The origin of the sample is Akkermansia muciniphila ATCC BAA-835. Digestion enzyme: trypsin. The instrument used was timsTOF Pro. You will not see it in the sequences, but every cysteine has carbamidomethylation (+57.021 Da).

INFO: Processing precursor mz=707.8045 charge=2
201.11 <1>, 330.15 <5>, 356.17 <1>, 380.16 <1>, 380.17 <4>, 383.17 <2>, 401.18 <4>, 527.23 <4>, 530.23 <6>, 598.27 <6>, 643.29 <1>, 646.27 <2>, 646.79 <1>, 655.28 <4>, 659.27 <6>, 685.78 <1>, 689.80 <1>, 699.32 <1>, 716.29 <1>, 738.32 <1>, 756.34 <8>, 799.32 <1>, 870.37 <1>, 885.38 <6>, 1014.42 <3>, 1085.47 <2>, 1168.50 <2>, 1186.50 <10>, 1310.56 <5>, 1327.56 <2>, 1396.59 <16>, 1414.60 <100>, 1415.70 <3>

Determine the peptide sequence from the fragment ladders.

The neutral mass is 1413.594 Da for the 2+ precursor at m/z 707.8045.

y-ion series, C-terminus onward, starting at 19.018 (water plus a proton):
y ion 380.17: +361.15 = residues left unassigned
y ion 527.23: +147.06 = F
y ion 598.27: +71.04 = A
y ion 699.32: +101.05 = T
y ion 756.34: +57.02 = G
y ion 885.38: +129.04 = E
y ion 1014.42: +129.04 = E
y ion 1085.47: +71.05 = A
y ion 1186.50: +101.03 = T
Step from the last y ion to MH+: 228.10 = possibly D + L/I, or E + V, or M + P, or N + N

b ions in order from the N-terminus, measured from a proton (1.007):
b ion 330.15: +329.14 = residues left unassigned
b ion 401.18: +71.03 = A
b ion 530.23: +129.05 = E
b ion 659.27: +129.04 = E
b ion 716.29: +57.02 = G

So far the sequence reads [228.10]TAEEGTAF[361.15], with masses in place of the unread parts.

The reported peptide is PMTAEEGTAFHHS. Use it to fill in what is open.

The gap of 228.10 is PM, calculated 228.093.
The gap of 361.15 is HHS, calculated 361.150.
Whole peptide: calculated 1413.598 Da, measured 1413.594.

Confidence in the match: very high, 99%
Identified fragments: 330.15 (b(3)), 356.17 (int AFH), 380.17 (y(3)), 383.17 (b(4)-H2O), 401.18 (b(4)), 527.23 (y(4)), 530.23 (b(5)), 598.27 (y(5)), 646.27 (b(12)-H2O++), 655.28 (b(12)++), 659.27 (b(6)), 699.32 (y(6)), 716.29 (b(7)), 738.32 (y(7)-H2O), 756.34 (y(7)), 799.32 (b(8)-H2O), 870.37 (b(9)-H2O), 885.38 (y(8)), 1014.42 (y(9)), 1085.47 (y(10)), 1168.50 (y(11)-H2O), 1186.50 (y(11)), 1414.60 (parent)